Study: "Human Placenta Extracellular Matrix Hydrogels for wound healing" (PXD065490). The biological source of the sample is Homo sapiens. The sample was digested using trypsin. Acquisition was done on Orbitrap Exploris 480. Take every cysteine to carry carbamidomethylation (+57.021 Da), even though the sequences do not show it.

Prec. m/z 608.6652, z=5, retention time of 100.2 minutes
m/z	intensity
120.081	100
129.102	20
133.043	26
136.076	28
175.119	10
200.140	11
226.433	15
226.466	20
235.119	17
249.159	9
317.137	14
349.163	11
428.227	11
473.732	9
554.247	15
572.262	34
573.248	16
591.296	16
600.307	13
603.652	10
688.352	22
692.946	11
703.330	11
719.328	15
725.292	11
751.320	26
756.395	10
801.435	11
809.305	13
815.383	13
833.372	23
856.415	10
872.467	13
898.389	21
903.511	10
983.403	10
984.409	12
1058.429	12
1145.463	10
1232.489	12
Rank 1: CRPGTFNLQPHNPAGCSSCFCYGHSK
ID confidence: 99%
PTMs: only the fixed ones | Calculated mass: 3038.2793 Da | Mass error: +3.4 ppm | Explained intensity: 69% | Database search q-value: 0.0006 | Species: Homo sapiens | Precursor neutral mass: 3038.290 Da | Order not fixed by the main ion series: C1-R2, P3-T5, P10-N12, P13-C16, G23-K26
Fragment matches: 120.081 is immonium F | 129.102 is y1-H2O | 133.043 is a1 | 136.076 is immonium Y | 235.119 is internal PH | 317.137 is b2 | 349.163 is internal PHN | 428.227 is y4 | 473.732 is b8 2+ | 554.247 is b5-H2O | 572.262 is b5 | 591.296 is y5 | 703.330 is b12-NH3 2+ | 719.328 is b6 | 751.320 is y6 | 809.305 is y14 2+ | 815.383 is b15-H2O 2+ | 833.372 is b7 | 898.389 is y7 | 983.403 is y17 2+ | 1058.429 is y8 | 1145.463 is y9 | 1232.489 is y10